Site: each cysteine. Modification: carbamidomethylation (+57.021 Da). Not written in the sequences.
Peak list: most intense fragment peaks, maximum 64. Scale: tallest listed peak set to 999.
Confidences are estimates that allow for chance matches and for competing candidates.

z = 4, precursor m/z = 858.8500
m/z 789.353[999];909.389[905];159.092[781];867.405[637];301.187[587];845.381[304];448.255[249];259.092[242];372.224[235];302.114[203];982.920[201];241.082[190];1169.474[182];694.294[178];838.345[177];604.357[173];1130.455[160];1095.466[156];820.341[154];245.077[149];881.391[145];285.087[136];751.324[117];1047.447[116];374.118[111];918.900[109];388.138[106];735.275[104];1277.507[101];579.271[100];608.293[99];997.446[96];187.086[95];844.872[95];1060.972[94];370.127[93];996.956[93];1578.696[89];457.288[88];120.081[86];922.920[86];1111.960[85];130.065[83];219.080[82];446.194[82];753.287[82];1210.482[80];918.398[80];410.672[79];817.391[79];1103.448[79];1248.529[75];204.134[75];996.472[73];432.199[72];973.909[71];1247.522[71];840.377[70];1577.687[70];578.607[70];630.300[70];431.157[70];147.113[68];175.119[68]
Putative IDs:
* RM[+15.9949]AGFDGSAWDEEEEEPPDHQYYNDFPGK, fairly high, 90%
Mods: oxidation on M2
Formula: C150H202N38O54S
Theoretical neutral mass: 3431.3949 Da
Mass error: -7.0 ppm
Source protein: SHC-transforming protein 1 (SHC1, P29353)
Protein positions: 328-356
Precursor neutral mass: 3431.371 Da
Ions assigned: 120.081 -> imm(F), 147.113 -> y1, 159.092 -> imm(W), 204.134 -> y2, 219.080 -> int(M[+15.9949]A), 241.082 -> int(EE-H2O), 245.077 -> int(DE), 259.092 -> int(EE), 301.187 -> y3, 302.114 -> int(WD), 374.118 -> int(DEE), 410.672 -> b8-H2O²⁺, 431.157 -> int(WDE), 432.199 -> b4, 446.194 -> b9-H2O²⁺, 448.255 -> y4, 579.271 -> b5, 630.300 -> b6-CH4SO, 694.294 -> b6, 751.324 -> b7, 789.353 -> y13²⁺, 820.341 -> b8-H2O, 838.345 -> b8, 840.377 -> y7, 844.872 -> y14-H2O²⁺, 881.391 -> a9, 909.389 -> b9, 918.398 -> y15²⁺, 918.900 -> y15²⁺ isotope, 973.909 -> y16-H2O²⁺, 982.920 -> y16²⁺, 1047.447 -> y17²⁺, 1095.466 -> b10, 1103.448 -> y18-NH3²⁺, 1111.960 -> y18²⁺, 1169.474 -> y19²⁺, 1210.482 -> b11, 1577.687 -> y13, 1578.696 -> y13 isotope

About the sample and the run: organism=Homo sapiens. The fragments were produced by HCD.